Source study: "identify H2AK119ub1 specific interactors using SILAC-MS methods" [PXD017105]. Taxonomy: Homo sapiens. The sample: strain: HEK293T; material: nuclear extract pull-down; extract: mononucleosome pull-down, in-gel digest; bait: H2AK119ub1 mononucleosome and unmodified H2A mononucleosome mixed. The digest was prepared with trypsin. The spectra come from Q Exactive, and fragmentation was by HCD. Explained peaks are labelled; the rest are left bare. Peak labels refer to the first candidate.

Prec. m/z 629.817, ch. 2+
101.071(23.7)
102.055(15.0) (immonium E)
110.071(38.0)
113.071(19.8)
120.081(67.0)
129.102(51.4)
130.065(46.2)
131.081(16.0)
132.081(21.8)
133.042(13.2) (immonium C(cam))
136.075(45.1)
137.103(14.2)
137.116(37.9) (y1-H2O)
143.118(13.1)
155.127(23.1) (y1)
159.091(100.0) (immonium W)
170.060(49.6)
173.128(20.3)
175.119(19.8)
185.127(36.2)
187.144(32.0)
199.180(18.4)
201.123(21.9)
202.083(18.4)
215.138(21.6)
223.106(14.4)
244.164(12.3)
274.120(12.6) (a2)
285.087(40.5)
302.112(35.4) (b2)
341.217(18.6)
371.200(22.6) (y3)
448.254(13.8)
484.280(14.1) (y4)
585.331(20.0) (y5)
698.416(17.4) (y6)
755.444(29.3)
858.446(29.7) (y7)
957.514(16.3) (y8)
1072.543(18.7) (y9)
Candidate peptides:
1. WDVC[Carbamidomethyl]LTLSEK[Label:13C(6)15N(2)] | secure, 99%
Calculated monoisotopic mass: 1257.6155 Da; Bonds covered: 8 of 9; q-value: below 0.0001; Taxon: Homo sapiens; Order taken from the database: S8-E9